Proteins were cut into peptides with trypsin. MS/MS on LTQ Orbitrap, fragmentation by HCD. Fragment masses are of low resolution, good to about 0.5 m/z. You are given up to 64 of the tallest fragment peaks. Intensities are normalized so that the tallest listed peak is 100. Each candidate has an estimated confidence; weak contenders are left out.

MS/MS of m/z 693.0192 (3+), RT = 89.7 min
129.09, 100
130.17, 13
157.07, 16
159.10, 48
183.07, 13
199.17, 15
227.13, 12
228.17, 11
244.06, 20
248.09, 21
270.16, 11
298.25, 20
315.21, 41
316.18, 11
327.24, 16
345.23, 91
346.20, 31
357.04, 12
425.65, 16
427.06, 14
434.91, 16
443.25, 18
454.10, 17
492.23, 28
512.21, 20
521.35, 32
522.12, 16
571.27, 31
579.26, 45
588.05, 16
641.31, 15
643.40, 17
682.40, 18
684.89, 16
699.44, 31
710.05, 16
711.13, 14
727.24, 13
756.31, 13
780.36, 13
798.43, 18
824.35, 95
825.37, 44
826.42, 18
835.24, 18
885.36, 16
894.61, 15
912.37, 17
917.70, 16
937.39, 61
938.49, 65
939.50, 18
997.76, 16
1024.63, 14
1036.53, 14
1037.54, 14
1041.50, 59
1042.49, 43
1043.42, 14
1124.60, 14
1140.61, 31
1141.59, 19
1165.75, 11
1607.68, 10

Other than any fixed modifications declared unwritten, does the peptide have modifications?
None to report.

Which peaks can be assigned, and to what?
{"248.09": "y2 +TK", "345.23": "y3 +P", "492.23": "y4 +F", "579.26": "y5 +S", "824.35": "y7 +NM", "937.39": "y8 +L", "1036.53": "y9 +V", "641.31": "y16^3", "157.07": "b2 +GV", "798.43": "b7", "912.37": "b8 +N", "1041.50": "b9 +E", "521.35": "b9^2", "1140.61": "b10 +V", "571.27": "b10^2", "327.24": "y3-H2O", "780.36": "b7-H2O", "512.21": "b9-H2O^2", "315.21": "a3", "443.25": "a4", "129.09": "a2 or y1-H2O", "159.10": "W immonium", "825.37": "y7 iso1", "1042.49": "b9 iso1", "1141.59": "b10 iso1"}

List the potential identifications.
{"GVWKPETNEVLNMSFPTK": "almost certain, 99%"}

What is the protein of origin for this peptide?
Trimeric intracellular cation channel type A (tmem38a, Q6P2T0), residues 171 to 188.

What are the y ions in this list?
y2, y3, y4, y5, y7, y8, y9 and y16.